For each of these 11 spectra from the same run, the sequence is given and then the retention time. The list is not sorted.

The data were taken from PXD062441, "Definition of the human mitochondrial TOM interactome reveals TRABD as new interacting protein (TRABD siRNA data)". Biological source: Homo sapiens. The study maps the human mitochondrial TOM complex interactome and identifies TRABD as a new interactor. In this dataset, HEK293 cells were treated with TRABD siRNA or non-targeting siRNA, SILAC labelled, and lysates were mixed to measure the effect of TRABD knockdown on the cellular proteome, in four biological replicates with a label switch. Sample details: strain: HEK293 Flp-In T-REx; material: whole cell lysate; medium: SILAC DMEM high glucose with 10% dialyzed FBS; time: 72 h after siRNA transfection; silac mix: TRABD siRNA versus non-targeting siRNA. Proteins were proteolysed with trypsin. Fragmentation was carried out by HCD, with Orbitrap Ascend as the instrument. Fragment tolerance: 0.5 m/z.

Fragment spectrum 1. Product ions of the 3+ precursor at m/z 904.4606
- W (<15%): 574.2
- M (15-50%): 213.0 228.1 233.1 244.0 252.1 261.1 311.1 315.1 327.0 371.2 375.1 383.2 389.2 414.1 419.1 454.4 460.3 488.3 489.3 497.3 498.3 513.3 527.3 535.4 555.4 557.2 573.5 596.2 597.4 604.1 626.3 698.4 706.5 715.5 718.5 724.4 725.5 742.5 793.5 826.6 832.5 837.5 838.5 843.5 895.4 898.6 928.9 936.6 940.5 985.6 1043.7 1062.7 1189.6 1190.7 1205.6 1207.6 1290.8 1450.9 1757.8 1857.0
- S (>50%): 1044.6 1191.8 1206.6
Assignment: QTVADQVLVGSYC(cam)VFSNQGGLVHPK(+8) (near certain)
Fragment assignments:
213.0 b2-NH3
252.1 y2
311.1 b3-H2O
383.2 b4-NH3
389.2 y3
488.3 y4
497.3 b5-H2O
498.3 b5-NH3
626.3 b6-NH3
715.5 y7
724.4 b7-H2O
725.5 y13 2+ or b7-NH3
742.5 b7
826.6 y8-NH3
837.5 b8-H2O
838.5 b8-H2O M+1
843.5 y8
898.6 parent-H2O 3+
928.9 y17 2+
936.6 b9-H2O
985.6 y18 2+
1044.6 y10
1191.8 y11
1290.8 y12
1450.9 y13
1757.8 y16
1857.0 y17
tR = 65.3 min

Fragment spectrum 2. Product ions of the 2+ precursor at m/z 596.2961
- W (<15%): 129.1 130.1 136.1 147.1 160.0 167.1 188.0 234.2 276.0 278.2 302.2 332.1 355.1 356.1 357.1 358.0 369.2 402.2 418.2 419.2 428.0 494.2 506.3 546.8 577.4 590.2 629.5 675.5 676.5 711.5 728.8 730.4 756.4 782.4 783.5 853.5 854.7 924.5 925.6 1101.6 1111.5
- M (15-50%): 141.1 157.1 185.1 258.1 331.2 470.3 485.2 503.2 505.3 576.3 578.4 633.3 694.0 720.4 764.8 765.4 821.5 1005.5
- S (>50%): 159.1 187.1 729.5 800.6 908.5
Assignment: VSPSTSYTPSR(+10) (near certain)
Fragment assignments:
136.1 immonium Y
159.1 a2
167.1 y1-H2O
185.1 y1
187.1 b2
369.2 y3
470.3 y4
503.2 y9 2+
546.8 y10 2+
633.3 y5
720.4 y6
821.5 y7
908.5 y8
1005.5 y9
tR = 22.7 min

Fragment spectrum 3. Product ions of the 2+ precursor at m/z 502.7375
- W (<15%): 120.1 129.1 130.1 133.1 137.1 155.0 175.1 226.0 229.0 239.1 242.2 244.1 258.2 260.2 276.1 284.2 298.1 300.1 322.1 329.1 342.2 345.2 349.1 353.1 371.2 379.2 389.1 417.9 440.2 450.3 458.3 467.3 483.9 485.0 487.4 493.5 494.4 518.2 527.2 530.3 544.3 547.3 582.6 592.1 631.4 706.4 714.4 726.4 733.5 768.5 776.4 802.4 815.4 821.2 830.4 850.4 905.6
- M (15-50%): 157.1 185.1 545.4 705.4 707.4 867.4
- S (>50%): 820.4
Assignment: ALDC(cam)SSSVR(+10) (near certain)
Fragment assignments:
157.1 a2
185.1 y1 or b2
284.2 y2
300.1 b3
371.2 y3
440.2 y4-H2O
458.3 y4
527.2 y5-H2O
545.4 y5
547.3 b5
705.4 y6
706.4 y6 M+1
820.4 y7
tR = 16.7 min

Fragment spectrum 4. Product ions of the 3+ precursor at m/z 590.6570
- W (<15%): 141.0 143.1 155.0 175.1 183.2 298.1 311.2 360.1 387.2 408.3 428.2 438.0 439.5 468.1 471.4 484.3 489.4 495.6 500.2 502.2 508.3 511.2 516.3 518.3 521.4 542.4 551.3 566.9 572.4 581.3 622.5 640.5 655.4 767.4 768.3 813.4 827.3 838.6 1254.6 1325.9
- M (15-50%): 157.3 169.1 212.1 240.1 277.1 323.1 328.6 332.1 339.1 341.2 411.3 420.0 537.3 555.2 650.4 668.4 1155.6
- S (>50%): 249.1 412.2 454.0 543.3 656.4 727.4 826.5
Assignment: LYPAAVDTIVAIMAEGK(+8) (near certain)
Fragment assignments:
155.0 y1
212.1 y2
249.1 a2
277.1 b2
341.2 y3
412.2 y4
516.3 b5
543.3 y5
656.4 y6
727.4 y7
826.5 y8
1155.6 y11
1254.6 y12
tR = 73.0 min

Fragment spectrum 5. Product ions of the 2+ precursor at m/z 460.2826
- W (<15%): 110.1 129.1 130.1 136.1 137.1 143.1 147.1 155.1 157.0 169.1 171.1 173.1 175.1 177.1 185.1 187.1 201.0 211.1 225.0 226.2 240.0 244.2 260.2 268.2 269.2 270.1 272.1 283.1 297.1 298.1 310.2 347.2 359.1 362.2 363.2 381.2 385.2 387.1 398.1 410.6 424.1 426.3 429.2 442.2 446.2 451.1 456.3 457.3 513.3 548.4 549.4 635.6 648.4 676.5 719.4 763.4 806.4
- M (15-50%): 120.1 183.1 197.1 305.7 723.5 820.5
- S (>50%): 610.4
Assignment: VPIPQVTR(+10) (near certain)
Fragment assignments:
169.1 a2
185.1 y1
197.1 b2
268.2 y2-H2O
269.2 y2-NH3
305.7 y5 2+
310.2 b3
385.2 y3
513.3 y4
610.4 y5
723.5 y6
820.5 y7
tR = 36.1 min

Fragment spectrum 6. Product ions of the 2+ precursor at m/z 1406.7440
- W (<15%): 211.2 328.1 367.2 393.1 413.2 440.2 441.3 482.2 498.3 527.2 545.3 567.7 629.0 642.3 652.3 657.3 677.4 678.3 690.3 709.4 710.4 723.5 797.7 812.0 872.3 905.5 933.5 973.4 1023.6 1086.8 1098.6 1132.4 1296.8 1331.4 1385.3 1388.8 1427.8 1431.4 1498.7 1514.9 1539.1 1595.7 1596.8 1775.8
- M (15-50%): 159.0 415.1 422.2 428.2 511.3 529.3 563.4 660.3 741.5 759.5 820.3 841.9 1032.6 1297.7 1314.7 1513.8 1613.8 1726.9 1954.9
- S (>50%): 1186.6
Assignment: TISSSLAVVDLIDAIQPGC(cam)INYDLVK(+8) (near certain)
Fragment assignments:
367.2 y3
482.2 y4
642.3 b7-H2O
660.3 b7
759.5 y6 or b8
872.3 y7
973.4 b10
1032.6 y8
1086.8 b11
1186.6 y10
1296.8 b13-H2O or y11-H2O
1297.7 y11-NH3 or b13-NH3
1314.7 y11 or b13
1427.8 y12
1498.7 y13 or b15
1595.7 y14-H2O
1596.8 y14-H2O M+1
1613.8 y14
1726.9 y15
1954.9 y17
tR = 74.9 min

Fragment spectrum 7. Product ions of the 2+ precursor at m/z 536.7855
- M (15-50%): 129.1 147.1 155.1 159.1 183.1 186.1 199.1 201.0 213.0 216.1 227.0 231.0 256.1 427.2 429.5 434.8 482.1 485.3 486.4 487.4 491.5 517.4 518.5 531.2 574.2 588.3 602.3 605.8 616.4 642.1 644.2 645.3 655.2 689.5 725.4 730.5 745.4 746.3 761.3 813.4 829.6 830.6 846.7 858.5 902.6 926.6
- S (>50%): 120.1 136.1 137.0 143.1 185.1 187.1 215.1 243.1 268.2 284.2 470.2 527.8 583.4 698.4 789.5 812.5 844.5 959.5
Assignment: LDNFLGEVR(+10) (near certain)
Fragment assignments:
120.1 immonium F
185.1 y1
284.2 y2
470.2 y4
527.8 parent-H2O 2+
583.4 y5
730.5 y6
844.5 y7
959.5 y8
tR = 48.6 min

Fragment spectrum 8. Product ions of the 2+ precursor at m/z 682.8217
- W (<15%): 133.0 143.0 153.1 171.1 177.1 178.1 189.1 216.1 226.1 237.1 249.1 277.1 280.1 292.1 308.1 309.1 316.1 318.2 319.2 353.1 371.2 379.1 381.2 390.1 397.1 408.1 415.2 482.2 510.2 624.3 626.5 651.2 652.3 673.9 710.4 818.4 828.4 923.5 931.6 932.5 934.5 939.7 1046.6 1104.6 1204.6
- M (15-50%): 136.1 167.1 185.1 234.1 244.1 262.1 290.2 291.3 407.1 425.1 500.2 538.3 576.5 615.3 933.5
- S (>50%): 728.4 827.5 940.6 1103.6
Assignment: C(cam)TYLVLDEADR(+10) (near certain)
Fragment assignments:
133.0 a1
136.1 immonium Y
167.1 y1-H2O
185.1 y1
234.1 a2
244.1 b2-H2O
262.1 b2
308.1 y5 2+
353.1 y3-H2O
371.2 y3
397.1 a3
407.1 b3-H2O
408.1 b3-H2O M+1
425.1 b3
482.2 y4-H2O
500.2 y4
510.2 a4
538.3 b4
615.3 y5
673.9 parent-H2O 2+
710.4 y6-H2O
728.4 y6
827.5 y7
828.4 y7 M+1
923.5 y8-NH3
940.6 y8
1103.6 y9
1104.6 y9 M+1
1204.6 y10
tR = 46.4 min

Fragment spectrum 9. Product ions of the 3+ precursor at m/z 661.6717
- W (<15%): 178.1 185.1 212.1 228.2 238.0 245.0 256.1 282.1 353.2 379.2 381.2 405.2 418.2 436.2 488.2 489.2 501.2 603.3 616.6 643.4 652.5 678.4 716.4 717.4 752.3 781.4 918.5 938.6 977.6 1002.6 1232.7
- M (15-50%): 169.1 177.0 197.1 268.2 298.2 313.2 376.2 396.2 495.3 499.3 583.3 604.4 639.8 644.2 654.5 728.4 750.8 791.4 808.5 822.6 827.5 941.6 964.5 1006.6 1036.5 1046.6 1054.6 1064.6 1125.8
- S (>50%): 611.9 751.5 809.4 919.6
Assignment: EESR(+10)EPAPASPAPAGVEIR(+10) (near certain)
Fragment assignments:
185.1 y1
298.2 y2
376.2 y7 2+
405.2 b7 2+
583.3 y5
654.5 y6
751.5 y7
752.3 y7 M+1
781.4 a7
791.4 b7-H2O
809.4 b7
822.6 y8
919.6 y9
977.6 b9
1006.6 y10
1064.6 b10
1232.7 b12
tR = 37.9 min

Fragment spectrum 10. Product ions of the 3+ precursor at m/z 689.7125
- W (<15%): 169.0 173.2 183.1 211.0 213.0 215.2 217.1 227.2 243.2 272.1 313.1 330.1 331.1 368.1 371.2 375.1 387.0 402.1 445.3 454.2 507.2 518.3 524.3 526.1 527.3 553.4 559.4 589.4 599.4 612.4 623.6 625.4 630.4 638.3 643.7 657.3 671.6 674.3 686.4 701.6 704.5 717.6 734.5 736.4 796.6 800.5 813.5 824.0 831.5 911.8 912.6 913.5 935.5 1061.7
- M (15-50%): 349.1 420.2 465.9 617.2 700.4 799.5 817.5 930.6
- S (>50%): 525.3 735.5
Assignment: LEQFVSILMASIPLPDK(+8)AS (near certain)
Fragment assignments:
215.2 a2
243.2 b2
313.1 y3
371.2 b3
507.2 y5-H2O
518.3 b4
525.3 y5
526.1 y5 M+1
638.3 y6
686.4 b6-H2O
704.5 b6
735.5 y7
736.4 y7 M+1
799.5 b7-H2O
800.5 b7-H2O M+1
817.5 b7
831.5 y8-NH3
930.6 b8
935.5 y9
1061.7 b9
tR = 75.4 min

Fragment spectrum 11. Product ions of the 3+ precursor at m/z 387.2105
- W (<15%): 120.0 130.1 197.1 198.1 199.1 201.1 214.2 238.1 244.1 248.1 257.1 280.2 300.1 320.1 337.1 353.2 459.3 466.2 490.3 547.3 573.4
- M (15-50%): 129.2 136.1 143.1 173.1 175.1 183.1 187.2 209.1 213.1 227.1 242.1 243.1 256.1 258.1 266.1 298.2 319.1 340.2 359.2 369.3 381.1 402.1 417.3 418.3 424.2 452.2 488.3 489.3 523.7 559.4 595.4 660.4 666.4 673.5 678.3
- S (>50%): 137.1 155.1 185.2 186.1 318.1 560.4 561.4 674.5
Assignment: LDGAHAPELTK(+8) (near certain)
Fragment assignments:
137.1 y1-H2O
155.1 y1
185.2 y3 2+
201.1 a2
256.1 y2
258.1 a3
298.2 y5 2+
369.3 y3
402.1 y7 2+
466.2 y9 2+
523.7 y10 2+
595.4 y5
666.4 y6
tR = 26.7 min